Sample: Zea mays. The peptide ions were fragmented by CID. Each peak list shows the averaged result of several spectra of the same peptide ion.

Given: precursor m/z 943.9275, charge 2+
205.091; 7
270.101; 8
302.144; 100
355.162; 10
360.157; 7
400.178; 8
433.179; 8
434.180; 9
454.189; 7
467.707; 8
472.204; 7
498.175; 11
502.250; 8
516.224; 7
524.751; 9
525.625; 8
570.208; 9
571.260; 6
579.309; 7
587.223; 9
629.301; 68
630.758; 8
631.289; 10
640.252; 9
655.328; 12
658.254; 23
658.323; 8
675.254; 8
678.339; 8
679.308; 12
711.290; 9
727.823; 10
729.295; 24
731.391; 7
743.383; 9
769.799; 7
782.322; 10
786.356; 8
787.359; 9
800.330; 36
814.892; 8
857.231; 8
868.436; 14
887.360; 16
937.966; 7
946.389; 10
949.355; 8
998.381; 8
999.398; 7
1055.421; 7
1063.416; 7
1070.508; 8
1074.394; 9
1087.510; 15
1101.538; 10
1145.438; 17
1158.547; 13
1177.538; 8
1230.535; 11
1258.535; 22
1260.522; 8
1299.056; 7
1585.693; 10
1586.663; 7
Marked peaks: {"y1": 205.091, "y2": 302.144, "y3": 433.179, "y5": 629.301, "y9": 1087.510, "y10": 1158.547, "b5": 587.223, "b6": 658.254, "b7": 729.295, "b8": 800.330, "b9": 887.360, "b11": 1145.438, "b12": 1258.535, "b15": 1585.693, "b4-18": 498.175, "b5-17": 570.208, "b6-18": 640.252, "b7-18": 711.290, "b8-18": 782.322, "b10-18": 998.381, "b10-17": 999.398, "a12": 1230.535}
Call: EQEEAAAASEELPVMPW (99%)
PTMs: none
Chemical formula: C82H123N19O30S
Calculated monoisotopic mass: 1885.8404 Da
Matched intensity: 56%
Bond coverage: 10 of 16
Organism: Zea mays